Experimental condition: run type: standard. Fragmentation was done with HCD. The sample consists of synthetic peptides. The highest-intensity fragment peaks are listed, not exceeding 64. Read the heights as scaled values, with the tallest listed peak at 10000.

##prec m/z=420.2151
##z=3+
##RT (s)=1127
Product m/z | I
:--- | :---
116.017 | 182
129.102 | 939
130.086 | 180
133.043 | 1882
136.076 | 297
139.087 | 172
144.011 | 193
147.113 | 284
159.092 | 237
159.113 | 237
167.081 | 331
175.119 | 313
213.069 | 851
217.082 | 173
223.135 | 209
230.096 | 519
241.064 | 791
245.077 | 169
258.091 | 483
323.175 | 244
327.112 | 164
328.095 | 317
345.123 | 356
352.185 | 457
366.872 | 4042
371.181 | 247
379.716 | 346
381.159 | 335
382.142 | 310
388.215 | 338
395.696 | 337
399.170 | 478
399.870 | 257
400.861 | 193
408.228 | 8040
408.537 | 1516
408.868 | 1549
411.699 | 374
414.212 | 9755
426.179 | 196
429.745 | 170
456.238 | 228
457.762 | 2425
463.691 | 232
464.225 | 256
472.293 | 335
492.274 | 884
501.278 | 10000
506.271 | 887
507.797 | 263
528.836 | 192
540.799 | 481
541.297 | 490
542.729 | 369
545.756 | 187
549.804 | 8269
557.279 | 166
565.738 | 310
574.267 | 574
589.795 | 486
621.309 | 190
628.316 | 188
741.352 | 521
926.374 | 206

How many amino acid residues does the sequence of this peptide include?
Length: 11 residues.

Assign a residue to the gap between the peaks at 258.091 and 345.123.
Observed 87.032, residue mass 87.032, matched to serine (S).

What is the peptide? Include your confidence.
{"C(cam)PSVGLAERNR": "99%"}

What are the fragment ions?
175.119 [y1], 223.135 [y3^2+], 323.175 [y5^2+], 379.716 [y6^2+], 408.228 [y7^2+], 457.762 [y8^2+], 501.278 [y9^2+], 549.804 [y10^2+], 366.872 [y10^3+], 258.091 [b2], 345.123 [b3], 557.279 [y4-NH3], 628.316 [y5-NH3], 492.274 [y9-H2O^2+], 540.799 [y10-H2O^2+], 541.297 [y10-NH3^2+], 327.112 [b3-H2O], 426.179 [b4-H2O], 133.043 [a1], 230.096 [a2], 414.212 [parent-H2O^3+]